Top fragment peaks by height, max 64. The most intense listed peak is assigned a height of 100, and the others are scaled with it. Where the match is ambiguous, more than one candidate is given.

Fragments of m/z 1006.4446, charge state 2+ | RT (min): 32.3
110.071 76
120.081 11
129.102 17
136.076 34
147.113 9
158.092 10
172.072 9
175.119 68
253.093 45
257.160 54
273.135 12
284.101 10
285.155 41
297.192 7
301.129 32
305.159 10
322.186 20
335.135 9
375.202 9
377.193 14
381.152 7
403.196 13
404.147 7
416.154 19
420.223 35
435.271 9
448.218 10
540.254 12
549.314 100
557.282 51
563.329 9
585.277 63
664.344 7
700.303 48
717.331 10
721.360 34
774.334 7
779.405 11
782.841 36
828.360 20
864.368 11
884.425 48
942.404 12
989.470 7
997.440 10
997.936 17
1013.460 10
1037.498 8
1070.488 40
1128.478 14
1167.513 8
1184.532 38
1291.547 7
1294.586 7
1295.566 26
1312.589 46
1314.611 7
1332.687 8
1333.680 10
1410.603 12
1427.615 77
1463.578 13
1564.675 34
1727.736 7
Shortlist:
1. GGGLYHDQNGEYGDNLFR, probability 0.99
PTMs: none | Calculated mass: 2010.8820 Da | Mass error: -3.7 ppm | Share of listed intensity explained: 87% | Precursor neutral mass: 2010.875 Da | Stretches of unproven order: none
Interpreted peaks:
* 110.071 = immonium H
* 120.081 = immonium F
* 136.076 = immonium Y
* 158.092 = y1-NH3
* 172.072 = b3
* 175.119 = y1
* 253.093 = int(HD)
* 257.160 = a4
* 273.135 = int(YH-CO)
* 285.155 = b4
* 301.129 = int(YH)
* 305.159 = y2-NH3
* 322.186 = y2
* 375.202 = int(NLF)
* 381.152 = int(HDQ)
* 416.154 = int(YHD)
* 420.223 = a5
* 435.271 = y3
* 448.218 = b5
* 549.314 = y4
* 557.282 = a6
* 585.277 = b6
* 664.344 = y5
* 700.303 = b7
* 721.360 = y6
* 774.334 = y13-NH3(2+)
* 782.841 = y13(2+)
* 828.360 = b8
* 864.368 = y14(2+)
* 884.425 = y7
* 942.404 = b9
* 997.440 = parent-H2O(2+)
* 997.936 = parent-NH3(2+)
* 1013.460 = y8
* 1070.488 = y9
* 1128.478 = b11
* 1167.513 = y10-NH3
* 1184.532 = y10
* 1294.586 = y11-H2O
* 1295.566 = y11-NH3
* 1312.589 = y11
* 1427.615 = y12
* 1463.578 = b14
* 1564.675 = y13
* 1727.736 = y14

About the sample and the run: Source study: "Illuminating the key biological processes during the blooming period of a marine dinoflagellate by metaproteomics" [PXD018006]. Taxon: Prorocentrum donghaiense. For digestion, trypsin was used. MS instrument: Q Exactive HF | fragmentation: HCD.